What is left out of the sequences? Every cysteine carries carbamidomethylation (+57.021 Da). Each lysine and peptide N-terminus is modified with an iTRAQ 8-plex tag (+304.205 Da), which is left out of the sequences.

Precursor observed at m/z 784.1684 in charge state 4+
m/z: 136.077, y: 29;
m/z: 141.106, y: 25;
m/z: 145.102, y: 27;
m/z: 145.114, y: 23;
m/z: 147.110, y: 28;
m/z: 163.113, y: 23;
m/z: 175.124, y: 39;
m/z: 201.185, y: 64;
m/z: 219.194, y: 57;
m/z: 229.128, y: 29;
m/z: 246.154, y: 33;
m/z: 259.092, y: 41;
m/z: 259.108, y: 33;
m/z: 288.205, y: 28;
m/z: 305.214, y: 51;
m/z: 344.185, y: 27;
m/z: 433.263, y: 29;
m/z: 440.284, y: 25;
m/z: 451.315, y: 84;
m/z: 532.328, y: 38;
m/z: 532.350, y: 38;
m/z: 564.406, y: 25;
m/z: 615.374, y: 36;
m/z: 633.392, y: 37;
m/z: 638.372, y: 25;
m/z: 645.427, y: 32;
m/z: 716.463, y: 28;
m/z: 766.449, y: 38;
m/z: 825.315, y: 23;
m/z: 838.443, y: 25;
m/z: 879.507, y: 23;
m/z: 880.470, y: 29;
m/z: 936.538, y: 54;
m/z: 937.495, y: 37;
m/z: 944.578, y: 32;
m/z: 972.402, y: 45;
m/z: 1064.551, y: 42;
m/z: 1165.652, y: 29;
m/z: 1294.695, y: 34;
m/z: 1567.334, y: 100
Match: RLEELGYELKDDQVESLFWR, probability 0.60
Labelled peaks: 1064.551 -> y(8), 1165.652 -> b(7), 1294.695 -> b(8), 838.443 -> b(16)+++, 1567.334 -> p++, 136.077 -> immonium Y, 305.214 -> tag ion

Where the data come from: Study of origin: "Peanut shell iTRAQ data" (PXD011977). Species sampled: Arachis hypogaea. Experimental condition: run type: fraction series; material: shell; extract: high-pH reversed-phase peptide fraction; itraq channels: mixed treatment conditions. Protein digestion was performed with trypsin. Spectrometer: TripleTOF 5600.